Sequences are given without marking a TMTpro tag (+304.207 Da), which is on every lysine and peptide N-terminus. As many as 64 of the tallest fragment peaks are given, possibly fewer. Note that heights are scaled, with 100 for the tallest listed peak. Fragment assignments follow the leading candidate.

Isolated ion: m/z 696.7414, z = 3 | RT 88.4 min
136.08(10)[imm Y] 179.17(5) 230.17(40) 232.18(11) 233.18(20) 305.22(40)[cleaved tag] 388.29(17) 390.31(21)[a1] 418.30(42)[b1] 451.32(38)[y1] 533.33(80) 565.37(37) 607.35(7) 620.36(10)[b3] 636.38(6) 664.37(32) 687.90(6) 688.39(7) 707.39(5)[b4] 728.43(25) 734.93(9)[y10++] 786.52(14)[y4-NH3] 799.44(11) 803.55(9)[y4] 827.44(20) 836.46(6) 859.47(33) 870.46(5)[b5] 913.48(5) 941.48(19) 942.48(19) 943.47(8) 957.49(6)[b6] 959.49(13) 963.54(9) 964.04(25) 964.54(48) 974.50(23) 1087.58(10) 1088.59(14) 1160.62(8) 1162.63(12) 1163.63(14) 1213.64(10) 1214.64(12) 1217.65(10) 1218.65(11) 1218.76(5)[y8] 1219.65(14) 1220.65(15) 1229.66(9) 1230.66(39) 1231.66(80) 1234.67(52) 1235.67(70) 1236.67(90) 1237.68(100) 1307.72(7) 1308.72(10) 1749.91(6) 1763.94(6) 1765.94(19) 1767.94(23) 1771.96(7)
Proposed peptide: LSDSYSNTLPVRK
Confidence in the match: fairly high
Theoretical neutral mass: 2087.1872 Da | Mass error: +7.3 ppm | Intensity explained: 15% | Source protein: BAR/IMD domain-containing adapter protein 2 (Baiap2, Q8BKX1) | Residues: 334-346 | Taxon: Mus musculus

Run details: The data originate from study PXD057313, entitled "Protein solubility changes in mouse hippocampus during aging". Species of origin: Mus musculus. Hippocampal tissue fractions run on short gels, in-gel trypsin digestion, TMT18-plex labelling, pooled, basic pH RP fractionation, nano C18 90 min gradient LC-MS/MS on Orbitrap Exploris 480, data-dependent HCD. Recorded for this sample: run type: fraction series; material: hippocampus; fraction: 8. Enzyme used for proteolysis: trypsin. Fragmentation was carried out by HCD, with Orbitrap Exploris 480 as the instrument.